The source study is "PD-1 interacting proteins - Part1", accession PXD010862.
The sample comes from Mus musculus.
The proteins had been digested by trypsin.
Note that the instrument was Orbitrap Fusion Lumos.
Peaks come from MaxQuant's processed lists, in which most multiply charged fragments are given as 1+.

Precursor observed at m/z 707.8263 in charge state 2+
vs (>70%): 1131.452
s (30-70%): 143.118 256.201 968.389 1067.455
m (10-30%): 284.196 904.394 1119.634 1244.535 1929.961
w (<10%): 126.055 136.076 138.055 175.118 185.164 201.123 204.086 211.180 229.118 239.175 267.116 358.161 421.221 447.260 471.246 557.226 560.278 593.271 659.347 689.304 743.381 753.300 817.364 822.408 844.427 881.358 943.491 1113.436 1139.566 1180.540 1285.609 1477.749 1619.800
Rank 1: (+57.02)-ILYSQC(+57.02)GDVM(+15.99)R
Confidence: 85%
Other candidates: nothing close
Elemental formula: C58H95N17O20S2; Bonds covered: 8 of 10; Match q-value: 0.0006; Source protein: Myosin light polypeptide 6 (Myl6, Q60605); Neutral mass: 1413.638 Da
Matched peaks: y1 (175.118); y3 (421.221); y5 (593.271); y6 (753.300); y7 (881.358); y8 (968.389); y9 (1131.452); y10 (1244.535); b2 (284.196); b3 (447.260); y6-CH4SO (689.304); y7-CH4SO (817.364); y8-CH4SO (904.394); y9-CH4SO (1067.455); y9-H2O (1113.436); y9-H2O++ (557.226); y10-CH4SO (1180.540); a1 (143.118); a2 (256.201); Imm-Y (136.076)